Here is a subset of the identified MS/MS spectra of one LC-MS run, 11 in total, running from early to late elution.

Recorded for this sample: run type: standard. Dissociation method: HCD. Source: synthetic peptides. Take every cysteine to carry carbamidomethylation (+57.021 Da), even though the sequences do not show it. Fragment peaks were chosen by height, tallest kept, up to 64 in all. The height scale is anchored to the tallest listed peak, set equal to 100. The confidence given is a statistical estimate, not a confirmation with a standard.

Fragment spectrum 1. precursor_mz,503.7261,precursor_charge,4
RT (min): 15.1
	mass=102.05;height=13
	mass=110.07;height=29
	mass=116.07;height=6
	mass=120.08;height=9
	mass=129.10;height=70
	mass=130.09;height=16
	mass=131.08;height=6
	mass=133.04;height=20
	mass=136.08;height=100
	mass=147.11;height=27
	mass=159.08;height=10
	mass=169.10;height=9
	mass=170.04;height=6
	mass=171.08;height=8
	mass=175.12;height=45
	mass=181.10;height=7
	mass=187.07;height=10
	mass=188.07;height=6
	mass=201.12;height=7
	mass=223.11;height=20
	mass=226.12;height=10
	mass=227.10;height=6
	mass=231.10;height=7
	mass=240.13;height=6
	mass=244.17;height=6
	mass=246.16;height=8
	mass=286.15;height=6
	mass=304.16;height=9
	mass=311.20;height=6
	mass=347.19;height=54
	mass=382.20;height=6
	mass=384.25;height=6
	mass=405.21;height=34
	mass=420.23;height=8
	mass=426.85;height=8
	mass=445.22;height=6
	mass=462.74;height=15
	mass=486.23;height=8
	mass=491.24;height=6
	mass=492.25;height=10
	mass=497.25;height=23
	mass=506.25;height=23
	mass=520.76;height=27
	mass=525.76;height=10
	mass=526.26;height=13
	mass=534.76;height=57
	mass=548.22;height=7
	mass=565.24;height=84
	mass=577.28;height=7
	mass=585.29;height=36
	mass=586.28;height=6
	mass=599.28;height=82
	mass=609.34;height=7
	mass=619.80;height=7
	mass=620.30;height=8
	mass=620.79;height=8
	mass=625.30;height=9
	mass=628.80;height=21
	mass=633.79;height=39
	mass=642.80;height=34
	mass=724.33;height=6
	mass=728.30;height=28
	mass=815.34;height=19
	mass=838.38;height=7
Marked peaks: 175.12 y1 | 304.16 y2 | 405.21 y3 | 565.24 y4 | 728.30 y5 | 815.34 y6 | 384.25 b3 | 347.19 b6++ | 462.74 b9++ | 506.25 b10++ | 534.76 b11++ | 599.28 b12++ | 642.80 b13++ | 724.33 b14++ | 286.15 y2-H2O | 548.22 y4-NH3 | 382.20 b7-NH3++ | 497.25 b10-H2O++ | 525.76 b11-H2O++ | 526.26 b11-NH3++ | 633.79 b13-H2O++ | 159.08 int(GE-CO) | 187.07 int(GE) | 231.10 int(TE) | 102.05 imm. E | 133.04 imm. C(cam) | 136.08 imm. Y
ID: RARPPDSSGSGESYCTER
Match probability: 99%

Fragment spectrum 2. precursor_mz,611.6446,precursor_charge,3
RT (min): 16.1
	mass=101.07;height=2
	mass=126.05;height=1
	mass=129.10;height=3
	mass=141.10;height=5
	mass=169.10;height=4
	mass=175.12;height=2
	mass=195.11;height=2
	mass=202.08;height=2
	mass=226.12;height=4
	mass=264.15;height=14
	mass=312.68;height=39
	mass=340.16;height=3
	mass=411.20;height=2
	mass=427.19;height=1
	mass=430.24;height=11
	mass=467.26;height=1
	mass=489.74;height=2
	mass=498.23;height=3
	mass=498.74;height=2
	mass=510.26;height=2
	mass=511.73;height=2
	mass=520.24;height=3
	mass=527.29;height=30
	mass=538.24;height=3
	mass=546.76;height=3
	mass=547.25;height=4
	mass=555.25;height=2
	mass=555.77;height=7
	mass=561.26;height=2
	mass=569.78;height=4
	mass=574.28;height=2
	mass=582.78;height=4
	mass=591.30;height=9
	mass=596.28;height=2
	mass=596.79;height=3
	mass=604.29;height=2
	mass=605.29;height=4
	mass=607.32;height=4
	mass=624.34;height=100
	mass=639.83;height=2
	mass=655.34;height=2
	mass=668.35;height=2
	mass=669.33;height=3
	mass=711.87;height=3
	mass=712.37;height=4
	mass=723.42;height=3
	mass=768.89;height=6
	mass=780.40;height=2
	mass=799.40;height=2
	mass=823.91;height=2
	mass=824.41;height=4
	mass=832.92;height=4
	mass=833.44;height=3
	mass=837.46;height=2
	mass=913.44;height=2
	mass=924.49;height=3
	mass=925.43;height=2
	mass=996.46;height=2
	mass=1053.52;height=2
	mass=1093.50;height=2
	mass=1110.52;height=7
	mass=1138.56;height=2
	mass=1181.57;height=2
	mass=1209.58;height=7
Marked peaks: 175.12 y1 | 430.24 y4 | 527.29 y5 | 264.15 y5++ | 624.34 y6 | 312.68 y6++ | 723.42 y7 | 837.46 y8 | 924.49 y9 | 1053.52 y10 | 668.35 y13++ | 711.87 y14++ | 768.89 y15++ | 832.92 y16++ | 169.10 b2 | 411.20 b4 | 498.23 b5 | 555.25 b6 | 780.40 b8 | 996.46 b10 | 498.74 b10++ | 1110.52 b11 | 1209.58 b12 | 605.29 b12++ | 510.26 y5-NH3 | 607.32 y6-NH3 | 823.91 y16-H2O++ | 824.41 y16-NH3++ | 489.74 b10-H2O++ | 1093.50 b11-NH3 | 546.76 b11-H2O++ | 596.79 b12-NH3++ | 141.10 a2 | 195.11 int(PP) | 202.08 int(NS) | 226.12 int(PQ) | 340.16 int(PQN) | 427.19 int(PQNS) | 655.34 int(PKESNV) | 101.07 imm. Q | 712.37 y14++ isotope
ID: APQNSGPKESNVPPPSAR
Match probability: 99%

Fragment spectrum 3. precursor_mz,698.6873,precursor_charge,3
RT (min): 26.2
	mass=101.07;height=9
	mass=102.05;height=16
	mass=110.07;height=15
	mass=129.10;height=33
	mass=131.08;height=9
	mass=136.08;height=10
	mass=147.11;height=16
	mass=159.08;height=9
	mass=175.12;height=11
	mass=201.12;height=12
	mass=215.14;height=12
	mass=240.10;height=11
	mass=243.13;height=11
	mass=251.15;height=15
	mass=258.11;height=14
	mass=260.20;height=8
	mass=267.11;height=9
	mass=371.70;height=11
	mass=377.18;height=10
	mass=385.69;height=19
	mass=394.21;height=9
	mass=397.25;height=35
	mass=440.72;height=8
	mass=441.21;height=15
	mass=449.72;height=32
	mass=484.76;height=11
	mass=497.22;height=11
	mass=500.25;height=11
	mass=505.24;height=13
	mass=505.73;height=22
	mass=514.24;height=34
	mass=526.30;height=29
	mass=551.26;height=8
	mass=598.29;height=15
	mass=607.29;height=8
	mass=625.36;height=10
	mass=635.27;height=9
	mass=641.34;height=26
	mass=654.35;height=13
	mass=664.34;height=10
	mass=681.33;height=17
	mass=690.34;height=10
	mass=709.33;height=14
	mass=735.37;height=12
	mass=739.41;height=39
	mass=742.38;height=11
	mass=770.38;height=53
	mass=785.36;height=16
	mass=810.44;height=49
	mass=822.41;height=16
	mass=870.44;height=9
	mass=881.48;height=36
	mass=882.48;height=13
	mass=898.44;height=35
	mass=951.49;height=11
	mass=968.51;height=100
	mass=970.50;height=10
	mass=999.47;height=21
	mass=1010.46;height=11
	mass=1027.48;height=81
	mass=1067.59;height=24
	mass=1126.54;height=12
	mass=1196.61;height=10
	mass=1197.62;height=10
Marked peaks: 147.11 y1 | 260.20 y2 | 397.25 y3 | 526.30 y4 | 625.36 y5 | 739.41 y6 | 810.44 y7 | 881.48 y8 | 968.51 y9 | 484.76 y9++ | 1067.59 y10 | 1196.61 y11 | 243.13 b2 | 641.34 b5 | 770.38 b6 | 385.69 b6++ | 898.44 b7 | 449.72 b7++ | 1027.48 b8 | 514.24 b8++ | 1126.54 b9 | 607.29 b10++ | 129.10 y1-H2O | 951.49 y9-NH3 | 377.18 b6-NH3++ | 440.72 b7-H2O++ | 441.21 b7-NH3++ | 505.24 b8-H2O++ | 505.73 b8-NH3++ | 598.29 b10-H2O++ | 215.14 a2 | 742.38 a6 | 870.44 a7 | 131.08 int(SA-CO) | 159.08 int(SA) | 240.10 int(QE-H2O) | 251.15 int(HL) | 258.11 int(QE) | 267.11 int(EH) | 101.07 imm. Q | 102.05 imm. E | 110.07 imm. H | 1197.62 y11 isotope
ID: LERNQEQEVSAANVEHLK
Match probability: 99%

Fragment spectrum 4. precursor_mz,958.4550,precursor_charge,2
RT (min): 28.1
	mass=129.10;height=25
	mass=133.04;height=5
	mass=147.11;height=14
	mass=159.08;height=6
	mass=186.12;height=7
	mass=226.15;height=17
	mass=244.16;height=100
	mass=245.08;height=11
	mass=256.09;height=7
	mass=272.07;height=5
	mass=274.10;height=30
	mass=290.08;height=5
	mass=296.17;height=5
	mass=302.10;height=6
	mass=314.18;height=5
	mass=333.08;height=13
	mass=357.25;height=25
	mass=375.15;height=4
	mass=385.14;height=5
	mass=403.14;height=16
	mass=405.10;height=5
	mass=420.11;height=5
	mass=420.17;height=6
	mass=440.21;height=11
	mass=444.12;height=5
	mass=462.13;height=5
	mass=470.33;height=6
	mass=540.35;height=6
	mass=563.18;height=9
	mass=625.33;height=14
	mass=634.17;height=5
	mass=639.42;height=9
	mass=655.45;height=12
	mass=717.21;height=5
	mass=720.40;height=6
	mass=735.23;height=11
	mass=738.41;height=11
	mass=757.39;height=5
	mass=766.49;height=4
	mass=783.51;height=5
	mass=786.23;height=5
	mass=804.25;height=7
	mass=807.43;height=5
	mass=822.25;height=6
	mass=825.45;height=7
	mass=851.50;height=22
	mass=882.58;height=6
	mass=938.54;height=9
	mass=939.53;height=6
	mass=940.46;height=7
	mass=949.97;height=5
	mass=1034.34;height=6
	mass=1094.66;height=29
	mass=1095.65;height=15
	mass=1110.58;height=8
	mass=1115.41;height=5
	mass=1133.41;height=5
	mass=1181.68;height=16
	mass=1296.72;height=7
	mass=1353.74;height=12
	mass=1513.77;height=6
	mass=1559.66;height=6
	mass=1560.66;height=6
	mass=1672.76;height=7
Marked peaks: 147.11 y1 | 244.16 y2 | 357.25 y3 | 470.33 y4 | 655.45 y6 | 783.51 y7 | 882.58 y8 | 1094.66 y10 | 1181.68 y11 | 1296.72 y12 | 1353.74 y13 | 1513.77 y14 | 757.39 y14++ | 159.08 b2 | 274.10 b3 | 403.14 b4 | 563.18 b5 | 735.23 b7 | 822.25 b8 | 1034.34 b10 | 1133.41 b11 | 1559.66 b15 | 1672.76 b16 | 129.10 y1-H2O | 226.15 y2-H2O | 766.49 y7-NH3 | 256.09 b3-H2O | 385.14 b4-H2O | 717.21 b7-H2O | 804.25 b8-H2O | 1115.41 b11-H2O | 375.15 a4 | 186.12 int(GK) | 245.08 int(DE) | 272.07 int(EC-H2O) | 290.08 int(EC) | 302.10 int(GDE) | 314.18 int(QGK) | 333.08 int(CGD) | 440.21 int(PDVQ) | 462.13 int(GDEC) | 625.33 int(PDVQGK) | 133.04 imm. C(cam) | 1560.66 b15 isotope
ID: TGDECGDSPDVQGKILPK
Match probability: 99%

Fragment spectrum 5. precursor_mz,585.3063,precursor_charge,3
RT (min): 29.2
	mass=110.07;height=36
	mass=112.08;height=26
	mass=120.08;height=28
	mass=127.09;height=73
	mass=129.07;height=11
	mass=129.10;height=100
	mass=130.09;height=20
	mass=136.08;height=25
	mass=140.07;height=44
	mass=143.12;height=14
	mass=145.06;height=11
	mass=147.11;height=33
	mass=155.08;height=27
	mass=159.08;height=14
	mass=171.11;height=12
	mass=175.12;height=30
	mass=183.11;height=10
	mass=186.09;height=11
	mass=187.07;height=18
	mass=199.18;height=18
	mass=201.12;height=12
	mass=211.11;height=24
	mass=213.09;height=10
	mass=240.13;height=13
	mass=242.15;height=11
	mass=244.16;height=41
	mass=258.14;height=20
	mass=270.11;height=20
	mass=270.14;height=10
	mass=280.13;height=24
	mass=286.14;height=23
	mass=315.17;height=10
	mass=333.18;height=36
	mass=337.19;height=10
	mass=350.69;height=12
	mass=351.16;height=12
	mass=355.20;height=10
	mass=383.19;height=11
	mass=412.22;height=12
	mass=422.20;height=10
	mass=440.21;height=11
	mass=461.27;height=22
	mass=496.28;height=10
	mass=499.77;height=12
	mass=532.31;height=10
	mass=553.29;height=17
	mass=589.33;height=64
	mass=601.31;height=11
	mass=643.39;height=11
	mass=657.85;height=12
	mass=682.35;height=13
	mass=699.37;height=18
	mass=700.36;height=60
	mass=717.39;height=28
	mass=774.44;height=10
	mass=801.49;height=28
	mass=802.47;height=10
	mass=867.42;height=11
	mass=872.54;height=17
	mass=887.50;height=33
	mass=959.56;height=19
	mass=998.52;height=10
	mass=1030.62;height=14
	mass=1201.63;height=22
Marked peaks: 147.11 y1 | 333.18 y3 | 461.27 y4 | 532.31 y5 | 589.33 y6 | 717.39 y7 | 887.50 y9 | 1201.63 y12 | 601.31 y12++ | 657.85 y13++ | 155.08 b2 | 270.11 b3 | 440.21 b5 | 553.29 b6 | 867.42 b9 | 129.10 y1-H2O | 130.09 y1-NH3 | 258.14 y2-H2O | 315.17 y3-H2O | 699.37 y7-H2O | 700.36 y7-NH3 | 350.69 y7-NH3++ | 998.52 y10-NH3 | 499.77 y10-NH3++ | 422.20 b5-H2O | 127.09 a2 | 412.22 a5 | 129.07 int(GA) | 143.12 int(GL-CO) | 159.08 int(GE-CO) | 171.11 int(GL) | 186.09 int(QG) | 187.07 int(GE) | 213.09 int(PD) | 242.15 int(IQ) | 286.14 int(DGL) | 383.19 int(PDGL) | 496.28 int(PDGLL)
ID: GPDGLLGEQGIQGAKGEK
Match probability: 99%

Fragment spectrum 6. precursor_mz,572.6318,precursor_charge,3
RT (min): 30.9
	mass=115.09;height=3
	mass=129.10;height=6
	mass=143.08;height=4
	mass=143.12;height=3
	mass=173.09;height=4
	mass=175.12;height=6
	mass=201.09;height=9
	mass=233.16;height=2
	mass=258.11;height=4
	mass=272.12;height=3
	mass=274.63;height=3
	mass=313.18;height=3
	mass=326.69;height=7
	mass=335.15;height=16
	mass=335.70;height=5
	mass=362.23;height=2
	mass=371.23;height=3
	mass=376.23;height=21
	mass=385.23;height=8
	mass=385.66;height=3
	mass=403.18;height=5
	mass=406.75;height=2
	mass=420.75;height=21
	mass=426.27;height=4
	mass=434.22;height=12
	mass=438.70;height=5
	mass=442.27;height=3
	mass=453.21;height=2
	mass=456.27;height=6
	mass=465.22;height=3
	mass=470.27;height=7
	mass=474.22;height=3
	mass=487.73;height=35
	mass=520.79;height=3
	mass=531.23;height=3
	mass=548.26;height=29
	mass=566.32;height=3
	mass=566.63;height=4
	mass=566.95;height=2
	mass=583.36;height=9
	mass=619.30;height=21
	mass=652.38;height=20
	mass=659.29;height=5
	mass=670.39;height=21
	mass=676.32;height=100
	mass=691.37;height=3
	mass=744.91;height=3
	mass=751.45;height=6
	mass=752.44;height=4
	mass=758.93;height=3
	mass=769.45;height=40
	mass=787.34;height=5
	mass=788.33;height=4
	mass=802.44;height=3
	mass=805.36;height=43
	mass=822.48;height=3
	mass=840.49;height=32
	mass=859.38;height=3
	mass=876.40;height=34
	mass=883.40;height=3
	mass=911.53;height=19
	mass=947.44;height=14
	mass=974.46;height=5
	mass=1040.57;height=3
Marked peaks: 175.12 y1 | 335.15 y2 | 434.22 y3 | 548.26 y4 | 274.63 y4++ | 619.30 y5 | 676.32 y6 | 805.36 y7 | 403.18 y7++ | 876.40 y8 | 438.70 y8++ | 947.44 y9 | 474.22 y9++ | 470.27 b4 | 583.36 b5 | 670.39 b6 | 335.70 b6++ | 769.45 b7 | 385.23 b7++ | 840.49 b8 | 420.75 b8++ | 911.53 b9 | 456.27 b9++ | 1040.57 b10 | 520.79 b10++ | 691.37 b14++ | 531.23 y4-NH3 | 659.29 y6-NH3 | 788.33 y7-NH3 | 859.38 y8-NH3 | 465.22 y9-H2O++ | 566.32 b5-NH3 | 652.38 b6-H2O | 326.69 b6-H2O++ | 751.45 b7-H2O | 376.23 b7-H2O++ | 822.48 b8-H2O | 566.63 parent-H2O+++ | 566.95 parent-NH3+++ | 115.09 int(AA-CO) | 143.08 int(AA) | 173.09 int(AE-CO) | 201.09 int(AE) | 258.11 int(AEG) | 272.12 int(AAE) | 371.23 int(LSVA)
ID: KQNVLSVAAEGANVCR
Match probability: 99%

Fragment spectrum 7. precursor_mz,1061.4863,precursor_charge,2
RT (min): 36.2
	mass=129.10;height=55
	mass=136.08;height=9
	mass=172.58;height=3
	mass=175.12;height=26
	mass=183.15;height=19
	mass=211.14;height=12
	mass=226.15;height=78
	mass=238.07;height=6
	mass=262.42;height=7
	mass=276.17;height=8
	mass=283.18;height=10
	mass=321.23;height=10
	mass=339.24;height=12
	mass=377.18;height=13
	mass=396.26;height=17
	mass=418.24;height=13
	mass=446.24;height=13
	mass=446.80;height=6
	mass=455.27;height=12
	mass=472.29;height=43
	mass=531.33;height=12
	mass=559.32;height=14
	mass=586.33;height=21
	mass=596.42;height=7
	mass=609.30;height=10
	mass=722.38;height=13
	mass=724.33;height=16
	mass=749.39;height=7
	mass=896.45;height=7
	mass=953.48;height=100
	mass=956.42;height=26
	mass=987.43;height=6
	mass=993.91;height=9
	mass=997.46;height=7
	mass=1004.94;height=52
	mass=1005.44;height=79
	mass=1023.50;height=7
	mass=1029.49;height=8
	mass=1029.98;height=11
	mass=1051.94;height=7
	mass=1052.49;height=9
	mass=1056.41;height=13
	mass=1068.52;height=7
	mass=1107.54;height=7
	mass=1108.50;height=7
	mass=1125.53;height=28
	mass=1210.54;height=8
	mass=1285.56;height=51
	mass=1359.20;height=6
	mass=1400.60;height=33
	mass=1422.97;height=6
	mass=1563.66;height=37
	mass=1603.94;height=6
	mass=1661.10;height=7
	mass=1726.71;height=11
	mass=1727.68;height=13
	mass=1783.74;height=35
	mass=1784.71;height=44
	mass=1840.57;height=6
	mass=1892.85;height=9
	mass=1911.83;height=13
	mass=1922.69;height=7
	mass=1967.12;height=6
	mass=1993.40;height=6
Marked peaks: 175.12 y1 | 276.17 y2 | 472.29 y4 | 586.33 y5 | 749.39 y6 | 896.45 y7 | 953.48 y8 | 1068.52 y9 | 1125.53 y10 | 1285.56 y11 | 1400.60 y12 | 1563.66 y13 | 1726.71 y14 | 1783.74 y15 | 1911.83 y16 | 956.42 y16++ | 1004.94 y17++ | 211.14 b2 | 339.24 b3 | 396.26 b4 | 559.32 b5 | 722.38 b6 | 455.27 y4-NH3 | 1107.54 y10-H2O | 1108.50 y10-NH3 | 321.23 b3-H2O | 183.15 a2 | 531.33 a5 | 1052.49 parent-H2O++ | 226.15 int(PK) | 283.18 int(PKG) | 446.24 int(PKGY) | 609.30 int(PKGYY) | 724.33 int(PKGYYD) | 136.08 imm. Y | 1005.44 y17++ isotope
ID: IPKGYYDCGDGFYNPVTR
Match probability: 99%

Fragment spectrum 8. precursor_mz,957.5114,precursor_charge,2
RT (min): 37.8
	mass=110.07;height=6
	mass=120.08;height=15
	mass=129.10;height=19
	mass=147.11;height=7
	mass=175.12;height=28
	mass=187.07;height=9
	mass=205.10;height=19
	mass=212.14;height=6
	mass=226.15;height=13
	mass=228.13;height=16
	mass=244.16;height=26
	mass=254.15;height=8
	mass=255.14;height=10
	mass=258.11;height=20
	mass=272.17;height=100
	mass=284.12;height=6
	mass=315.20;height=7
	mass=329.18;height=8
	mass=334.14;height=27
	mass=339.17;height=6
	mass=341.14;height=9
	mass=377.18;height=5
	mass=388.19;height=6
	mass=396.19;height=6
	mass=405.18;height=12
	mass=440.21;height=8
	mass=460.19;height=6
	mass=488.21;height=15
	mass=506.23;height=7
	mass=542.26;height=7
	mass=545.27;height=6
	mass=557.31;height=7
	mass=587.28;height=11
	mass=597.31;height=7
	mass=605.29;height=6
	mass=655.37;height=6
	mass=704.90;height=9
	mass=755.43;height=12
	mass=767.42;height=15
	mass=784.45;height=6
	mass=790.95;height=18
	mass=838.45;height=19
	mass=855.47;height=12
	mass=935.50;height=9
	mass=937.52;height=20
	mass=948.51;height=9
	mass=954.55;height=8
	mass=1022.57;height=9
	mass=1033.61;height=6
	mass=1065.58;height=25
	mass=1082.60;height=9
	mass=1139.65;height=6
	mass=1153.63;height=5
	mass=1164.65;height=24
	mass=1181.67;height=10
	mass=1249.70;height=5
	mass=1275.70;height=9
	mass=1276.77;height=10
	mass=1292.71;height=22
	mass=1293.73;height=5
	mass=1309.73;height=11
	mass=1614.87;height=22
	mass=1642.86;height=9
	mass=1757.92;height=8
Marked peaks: 175.12 y1 | 272.17 y2 | 557.31 y4 | 784.45 y7 | 855.47 y8 | 954.55 y9 | 1082.60 y10 | 1181.67 y11 | 1309.73 y12 | 655.37 y12++ | 704.90 y13++ | 755.43 y14++ | 790.95 y15++ | 205.10 b2 | 334.14 b3 | 405.18 b4 | 506.23 b5 | 605.29 b6 | 1642.86 b16 | 255.14 y2-NH3 | 597.31 y5-NH3 | 767.42 y7-NH3 | 838.45 y8-NH3 | 937.52 y9-NH3 | 1065.58 y10-NH3 | 1164.65 y11-NH3 | 1292.71 y12-NH3 | 488.21 b5-H2O | 587.28 b6-H2O | 377.18 a4 | 948.51 parent-H2O++ | 187.07 int(GE) | 228.13 int(VQ) | 258.11 int(GEA) | 329.18 int(TVQ) | 120.08 imm. F
ID: FGEATVQVQVAGLGREPR
Match probability: 99%

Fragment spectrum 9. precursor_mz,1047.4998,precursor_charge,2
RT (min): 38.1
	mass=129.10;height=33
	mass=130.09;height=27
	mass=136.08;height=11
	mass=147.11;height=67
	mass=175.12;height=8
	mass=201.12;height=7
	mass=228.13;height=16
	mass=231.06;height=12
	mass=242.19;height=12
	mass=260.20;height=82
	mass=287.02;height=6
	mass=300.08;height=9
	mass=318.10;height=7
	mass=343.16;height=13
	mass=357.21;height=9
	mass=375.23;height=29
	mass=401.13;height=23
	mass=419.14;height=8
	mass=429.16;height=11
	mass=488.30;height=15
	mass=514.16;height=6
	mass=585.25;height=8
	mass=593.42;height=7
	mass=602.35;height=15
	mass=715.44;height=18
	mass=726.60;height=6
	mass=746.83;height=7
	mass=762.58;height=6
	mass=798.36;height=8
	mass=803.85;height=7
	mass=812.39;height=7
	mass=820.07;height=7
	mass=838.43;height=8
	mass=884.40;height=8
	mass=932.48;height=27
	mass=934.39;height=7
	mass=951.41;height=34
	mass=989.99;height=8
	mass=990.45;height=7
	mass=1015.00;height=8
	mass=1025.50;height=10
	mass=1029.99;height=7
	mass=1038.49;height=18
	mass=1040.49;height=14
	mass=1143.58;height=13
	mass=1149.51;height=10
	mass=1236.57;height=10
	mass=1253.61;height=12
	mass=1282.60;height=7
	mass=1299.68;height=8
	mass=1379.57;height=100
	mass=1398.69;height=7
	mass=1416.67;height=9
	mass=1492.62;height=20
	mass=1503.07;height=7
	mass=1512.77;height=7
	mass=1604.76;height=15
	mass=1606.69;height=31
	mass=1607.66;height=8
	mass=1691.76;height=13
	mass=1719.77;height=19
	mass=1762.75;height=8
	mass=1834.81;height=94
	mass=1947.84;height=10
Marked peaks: 147.11 y1 | 260.20 y2 | 375.23 y3 | 488.30 y4 | 602.35 y5 | 715.44 y6 | 1143.58 y10 | 1299.68 y11 | 838.43 y14++ | 932.48 y16++ | 989.99 y17++ | 231.06 b2 | 318.10 b3 | 419.14 b4 | 951.41 b8 | 1379.57 b12 | 746.83 b13++ | 1606.69 b14 | 803.85 b14++ | 1719.77 b15 | 1834.81 b16 | 129.10 y1-H2O | 130.09 y1-NH3 | 242.19 y2-H2O | 357.21 y3-H2O | 300.08 b3-H2O | 401.13 b4-H2O | 934.39 b8-NH3 | 1038.49 parent-H2O++ | 228.13 int(IN) | 343.16 int(DIN) | 429.16 int(PSED) | 136.08 imm. Y
ID: DDSTYNVRPSEDINLDIK
Match probability: 99%

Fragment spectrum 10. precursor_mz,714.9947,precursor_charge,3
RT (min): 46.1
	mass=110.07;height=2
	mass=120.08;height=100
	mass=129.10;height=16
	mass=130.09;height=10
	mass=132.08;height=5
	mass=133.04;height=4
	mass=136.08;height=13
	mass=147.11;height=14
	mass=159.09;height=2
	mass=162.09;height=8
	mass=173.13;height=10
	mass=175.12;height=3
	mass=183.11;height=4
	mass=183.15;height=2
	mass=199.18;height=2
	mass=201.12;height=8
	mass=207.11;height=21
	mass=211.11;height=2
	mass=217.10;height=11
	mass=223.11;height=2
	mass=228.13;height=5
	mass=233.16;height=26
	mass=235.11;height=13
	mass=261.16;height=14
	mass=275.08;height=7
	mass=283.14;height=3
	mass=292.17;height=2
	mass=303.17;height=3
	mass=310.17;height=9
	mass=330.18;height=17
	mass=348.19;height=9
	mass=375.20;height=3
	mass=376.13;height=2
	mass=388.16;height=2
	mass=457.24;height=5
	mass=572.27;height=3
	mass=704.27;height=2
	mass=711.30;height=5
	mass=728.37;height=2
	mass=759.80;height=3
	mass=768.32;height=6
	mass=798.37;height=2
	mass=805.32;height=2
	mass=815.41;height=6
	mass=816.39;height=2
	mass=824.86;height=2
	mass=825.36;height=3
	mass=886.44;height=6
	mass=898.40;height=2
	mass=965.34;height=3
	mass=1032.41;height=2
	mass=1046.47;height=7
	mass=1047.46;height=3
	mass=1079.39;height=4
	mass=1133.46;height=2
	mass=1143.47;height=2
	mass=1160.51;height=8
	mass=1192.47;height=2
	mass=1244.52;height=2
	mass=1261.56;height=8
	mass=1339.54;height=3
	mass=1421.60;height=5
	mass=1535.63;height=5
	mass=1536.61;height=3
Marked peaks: 147.11 y1 | 310.17 y2 | 457.24 y3 | 572.27 y4 | 728.37 y5 | 815.41 y6 | 886.44 y7 | 1046.47 y8 | 1160.51 y9 | 1261.56 y10 | 1421.60 y11 | 711.30 y11++ | 1535.63 y12 | 768.32 y12++ | 824.86 y13++ | 898.40 y14++ | 235.11 b2 | 348.19 b3 | 129.10 y1-H2O | 130.09 y1-NH3 | 292.17 y2-H2O | 798.37 y6-NH3 | 1143.47 y9-NH3 | 759.80 y12-NH3++ | 217.10 b2-H2O | 330.18 b3-H2O | 207.11 a2 | 173.13 int(SL-CO) | 183.11 int(SL-H2O) | 201.12 int(SL) | 228.13 int(LN) | 233.16 int(LF-CO) | 261.16 int(LF) | 275.08 int(NC) | 375.20 int(FLN) | 376.13 int(NCT) | 388.16 int(LNC) | 120.08 imm. F | 133.04 imm. C(cam) | 136.08 imm. Y | 825.36 y13++ isotope
ID: FSLFLNCTNCASRDFYK
Match probability: 99%

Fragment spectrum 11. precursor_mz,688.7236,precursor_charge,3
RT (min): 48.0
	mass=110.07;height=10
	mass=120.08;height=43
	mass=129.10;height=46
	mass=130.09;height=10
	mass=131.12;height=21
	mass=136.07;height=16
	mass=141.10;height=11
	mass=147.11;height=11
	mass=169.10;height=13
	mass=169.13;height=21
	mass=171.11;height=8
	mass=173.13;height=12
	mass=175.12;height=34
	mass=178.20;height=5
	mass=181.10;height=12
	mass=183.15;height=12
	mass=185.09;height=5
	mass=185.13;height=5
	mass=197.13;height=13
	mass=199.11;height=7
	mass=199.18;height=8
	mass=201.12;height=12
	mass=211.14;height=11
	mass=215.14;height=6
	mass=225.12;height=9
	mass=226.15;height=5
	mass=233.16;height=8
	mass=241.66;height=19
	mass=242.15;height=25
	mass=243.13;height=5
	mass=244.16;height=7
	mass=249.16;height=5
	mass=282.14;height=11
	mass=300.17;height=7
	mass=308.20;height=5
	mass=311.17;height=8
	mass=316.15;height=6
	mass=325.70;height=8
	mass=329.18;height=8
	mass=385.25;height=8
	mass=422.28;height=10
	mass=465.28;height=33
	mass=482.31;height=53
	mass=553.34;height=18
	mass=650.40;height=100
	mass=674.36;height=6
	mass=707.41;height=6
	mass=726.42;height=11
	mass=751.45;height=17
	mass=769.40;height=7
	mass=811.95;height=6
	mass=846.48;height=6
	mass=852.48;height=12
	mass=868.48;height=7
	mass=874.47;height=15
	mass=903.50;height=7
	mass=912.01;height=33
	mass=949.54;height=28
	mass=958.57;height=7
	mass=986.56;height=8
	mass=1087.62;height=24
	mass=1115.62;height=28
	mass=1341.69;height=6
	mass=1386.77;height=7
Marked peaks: 175.12 y1 | 385.25 y3 | 482.31 y4 | 241.66 y4++ | 553.34 y5 | 650.40 y6 | 325.70 y6++ | 751.45 y7 | 852.48 y8 | 949.54 y9 | 811.95 y14++ | 912.01 y16++ | 242.15 b2 | 329.18 b3 | 726.42 b6 | 986.56 b8 | 1115.62 b9 | 465.28 y4-NH3 | 903.50 y16-NH3++ | 225.12 b2-NH3 | 311.17 b3-H2O | 1087.62 a9 | 141.10 int(PA-CO) | 169.10 int(PA) | 171.11 int(PT-CO) | 173.13 int(SL-CO) | 181.10 int(PT-H2O) | 183.15 int(PL-CO) | 199.11 int(PT) | 201.12 int(SL) | 211.14 int(PL) | 308.20 int(PPL) | 120.08 imm. F
ID: LQSLQRLFEPTTPAPPLR
Match probability: 99%